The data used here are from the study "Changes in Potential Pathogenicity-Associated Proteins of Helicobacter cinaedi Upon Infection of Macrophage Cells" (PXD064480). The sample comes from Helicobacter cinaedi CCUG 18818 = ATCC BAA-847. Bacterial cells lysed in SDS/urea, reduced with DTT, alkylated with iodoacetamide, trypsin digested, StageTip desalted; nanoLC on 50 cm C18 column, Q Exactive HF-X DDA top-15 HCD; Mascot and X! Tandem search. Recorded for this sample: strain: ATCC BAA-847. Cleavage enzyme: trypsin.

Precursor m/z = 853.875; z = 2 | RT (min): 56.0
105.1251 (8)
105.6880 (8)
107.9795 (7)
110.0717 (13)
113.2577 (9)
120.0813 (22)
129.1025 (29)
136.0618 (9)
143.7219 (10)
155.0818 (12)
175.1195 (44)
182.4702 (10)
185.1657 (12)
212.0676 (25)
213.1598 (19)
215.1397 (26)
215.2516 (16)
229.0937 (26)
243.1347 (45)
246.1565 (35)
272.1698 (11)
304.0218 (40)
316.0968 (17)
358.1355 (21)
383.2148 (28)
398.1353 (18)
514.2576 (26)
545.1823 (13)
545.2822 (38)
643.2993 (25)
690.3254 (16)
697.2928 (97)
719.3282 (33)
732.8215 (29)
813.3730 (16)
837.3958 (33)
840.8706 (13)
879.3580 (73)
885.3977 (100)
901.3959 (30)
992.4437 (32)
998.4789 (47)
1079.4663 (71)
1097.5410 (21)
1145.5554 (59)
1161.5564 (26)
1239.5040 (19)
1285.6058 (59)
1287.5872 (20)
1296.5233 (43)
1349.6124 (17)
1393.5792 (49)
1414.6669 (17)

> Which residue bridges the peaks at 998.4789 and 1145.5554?
Delta = 147.0765; match: phenylalanine (F) (residue mass 147.0684).

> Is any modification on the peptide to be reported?
Yes - oxidation on M5.

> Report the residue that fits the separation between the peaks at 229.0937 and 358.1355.
Here the gap is 129.0418, a match for glutamate (E) with its residue mass of 129.0426.

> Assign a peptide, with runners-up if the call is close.
1. NNEGM[Oxidation]FINQEMHAR 99%

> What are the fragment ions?
110.0717 immonium H; 120.0813 immonium F; 175.1195 y(1); 212.0676 b(2)-NH3; 229.0937 b(2); 246.1565 y(2); 358.1355 b(3); 383.2148 y(3); 398.1353 b(4)-NH3; 514.2576 y(4); 643.2993 y(5); 885.3977 y(7); 998.4789 y(8); 1145.5554 y(9); 1285.6058 y(11)-CH4SO; 1349.6124 y(11)